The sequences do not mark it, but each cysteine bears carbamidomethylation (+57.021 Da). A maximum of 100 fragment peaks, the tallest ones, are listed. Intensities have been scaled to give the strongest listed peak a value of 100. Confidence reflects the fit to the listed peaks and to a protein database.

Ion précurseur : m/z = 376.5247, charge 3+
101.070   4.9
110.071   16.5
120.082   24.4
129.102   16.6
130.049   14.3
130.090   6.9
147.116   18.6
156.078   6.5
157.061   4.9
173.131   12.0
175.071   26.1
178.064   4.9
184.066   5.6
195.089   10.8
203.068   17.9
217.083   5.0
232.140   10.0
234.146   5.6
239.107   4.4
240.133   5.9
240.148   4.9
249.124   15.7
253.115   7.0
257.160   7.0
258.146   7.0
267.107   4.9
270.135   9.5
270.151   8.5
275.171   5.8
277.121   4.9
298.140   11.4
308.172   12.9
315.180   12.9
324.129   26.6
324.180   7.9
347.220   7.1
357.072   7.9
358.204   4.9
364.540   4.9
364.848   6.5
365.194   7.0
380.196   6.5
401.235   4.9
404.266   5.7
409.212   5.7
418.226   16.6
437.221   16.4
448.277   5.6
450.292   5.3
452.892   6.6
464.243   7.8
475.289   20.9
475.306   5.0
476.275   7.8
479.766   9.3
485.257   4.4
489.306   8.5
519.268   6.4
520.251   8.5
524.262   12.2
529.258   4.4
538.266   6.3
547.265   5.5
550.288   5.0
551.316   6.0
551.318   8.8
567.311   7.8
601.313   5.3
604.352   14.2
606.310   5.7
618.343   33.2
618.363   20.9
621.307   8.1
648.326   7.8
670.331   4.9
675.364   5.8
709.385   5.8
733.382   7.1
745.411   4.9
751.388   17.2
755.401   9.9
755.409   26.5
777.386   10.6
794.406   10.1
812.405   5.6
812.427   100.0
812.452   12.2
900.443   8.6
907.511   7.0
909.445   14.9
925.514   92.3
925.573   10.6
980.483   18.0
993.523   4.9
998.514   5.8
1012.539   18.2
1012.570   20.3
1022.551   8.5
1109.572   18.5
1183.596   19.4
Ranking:
1. DSLGHEITQK - 90%
PTMs: none
Calculated mass: 1126.5619 Da
Cleavages seen: 8 of 9
Observed mass: 1126.552 Da
Residues whose order the peaks leave open: I7-T8
Annotation:
m/z 147.116: y(1)
m/z 275.171: y(2)
m/z 489.306: y(4)
m/z 618.343: y(5)
m/z 755.401: y(6)
m/z 812.427: y(7)
m/z 925.514: y(8)
m/z 1012.539: y(9)
m/z 203.068: b(2)
m/z 129.102: y(1)-18
m/z 257.160: y(2)-18
m/z 258.146: y(2)-17
m/z 358.204: y(3)-18
m/z 601.313: y(5)-17
m/z 794.406: y(7)-18
m/z 907.511: y(8)-18
m/z 298.140: b(3)-18
m/z 175.071: a(2)
m/z 308.172: int LGH
m/z 324.129: int GHE
m/z 380.196: int HEI
m/z 101.070: imm Q
m/z 110.071: imm H

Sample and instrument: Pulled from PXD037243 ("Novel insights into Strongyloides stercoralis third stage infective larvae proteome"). Derived from Strongyloides stercoralis. Sample conditions: material: infective third-stage larvae (iL3); time: 3 days agar plate culture; extract: RapiGest SF in TEAB lysate, tryptic digest. Protease used: trypsin. Instrument of acquisition: TripleTOF 5600.